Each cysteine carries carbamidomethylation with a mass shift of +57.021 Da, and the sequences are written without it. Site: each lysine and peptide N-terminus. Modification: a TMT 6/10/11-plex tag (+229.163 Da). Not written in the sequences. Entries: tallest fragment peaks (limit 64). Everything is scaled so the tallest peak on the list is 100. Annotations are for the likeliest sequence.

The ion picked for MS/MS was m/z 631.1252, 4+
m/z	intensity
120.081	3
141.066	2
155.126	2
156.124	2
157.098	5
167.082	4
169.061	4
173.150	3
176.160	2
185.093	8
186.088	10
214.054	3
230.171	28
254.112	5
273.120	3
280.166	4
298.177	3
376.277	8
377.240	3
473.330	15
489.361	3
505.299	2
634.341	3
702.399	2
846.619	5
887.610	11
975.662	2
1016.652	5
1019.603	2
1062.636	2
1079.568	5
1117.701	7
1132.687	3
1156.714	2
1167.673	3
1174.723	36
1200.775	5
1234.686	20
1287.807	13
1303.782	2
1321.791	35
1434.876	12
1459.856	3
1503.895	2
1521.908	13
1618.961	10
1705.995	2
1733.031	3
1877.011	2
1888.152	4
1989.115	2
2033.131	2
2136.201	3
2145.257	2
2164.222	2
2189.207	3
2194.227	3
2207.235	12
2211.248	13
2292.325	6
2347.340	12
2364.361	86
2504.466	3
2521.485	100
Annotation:
- 376.277: y1 +K
- 489.361: y2 +L
- 846.619: y3 +K
- 975.662: y4 +E
- 1200.775: y6 +PQ
- 1287.807: y7 +S
- 1459.856: y9 +GD
- 1888.152: y11 +AK
- 2145.257: y13 +QE
- 377.240: b1 +F
- 505.299: b2 +Q
- 634.341: b3 +E
- 1062.636: b5 +AK
- 1234.686: b7 +GD
- 2033.131: b12
- 2521.485: precursor
- 120.081: imm(F)
- 230.171: tag ion
Match: FQEAKGDSPQEKLK (90%)
Elemental formula: C102[13C]16H193N23[15N]4O32
Theoretical neutral mass: 2520.4723 Da
Mass error: -0.2 ppm
Explained intensity: 36%
Source protein: Transcription factor A, mitochondrial (TFAM, Q00059)
Organism: Homo sapiens
Measured neutral mass: 2520.472 Da
Order not fixed by the main ion series: A4-K5, G6-D7, P9-Q10

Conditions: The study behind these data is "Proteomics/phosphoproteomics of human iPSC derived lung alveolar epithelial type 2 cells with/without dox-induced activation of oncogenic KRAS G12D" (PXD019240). Sample from Homo sapiens. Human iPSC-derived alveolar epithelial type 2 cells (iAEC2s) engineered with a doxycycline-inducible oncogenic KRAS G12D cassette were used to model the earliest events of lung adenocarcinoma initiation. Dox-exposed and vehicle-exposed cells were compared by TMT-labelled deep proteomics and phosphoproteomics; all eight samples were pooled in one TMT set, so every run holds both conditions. Sample conditions: strain: iPSC line with NKX2-1 GFP and SFTPC tdTomato reporters; material: iPSC-derived alveolar epithelial type 2 cells; genotype: doxycycline-inducible KRAS G12D in AAVS1; extract: whole proteome; tmt mix: doxycycline vs vehicle. Protease for the digest: trypsin. Instrument = Q Exactive HF-X. The software merged each recognised isotope cluster into one peak at charge 1.